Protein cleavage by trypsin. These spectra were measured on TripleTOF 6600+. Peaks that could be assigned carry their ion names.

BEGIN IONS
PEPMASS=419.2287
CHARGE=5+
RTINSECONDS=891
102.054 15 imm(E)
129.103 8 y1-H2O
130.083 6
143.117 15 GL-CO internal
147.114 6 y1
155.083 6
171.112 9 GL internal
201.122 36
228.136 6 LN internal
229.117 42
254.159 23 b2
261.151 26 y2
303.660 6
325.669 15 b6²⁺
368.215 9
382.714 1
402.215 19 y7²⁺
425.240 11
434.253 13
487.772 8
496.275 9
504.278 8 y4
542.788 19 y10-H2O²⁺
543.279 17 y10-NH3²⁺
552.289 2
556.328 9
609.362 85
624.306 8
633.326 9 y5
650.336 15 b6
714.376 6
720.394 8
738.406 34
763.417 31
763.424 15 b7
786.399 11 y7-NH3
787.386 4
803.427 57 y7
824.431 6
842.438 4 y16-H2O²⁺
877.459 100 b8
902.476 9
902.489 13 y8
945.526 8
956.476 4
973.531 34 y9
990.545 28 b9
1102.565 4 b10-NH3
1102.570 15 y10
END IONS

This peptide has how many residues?
19 amino acid residues.

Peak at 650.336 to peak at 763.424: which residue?
The gap equals 113.088 and corresponds to leucine or isoleucine (L/I), which has a residue mass of 113.084.

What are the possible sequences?
RPHTTGLNLEAVGLEKDNK
Estimated probability: 0.99

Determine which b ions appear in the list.
b2, b6, b7, b8 and b9.

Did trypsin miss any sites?
After K16; 1 in total.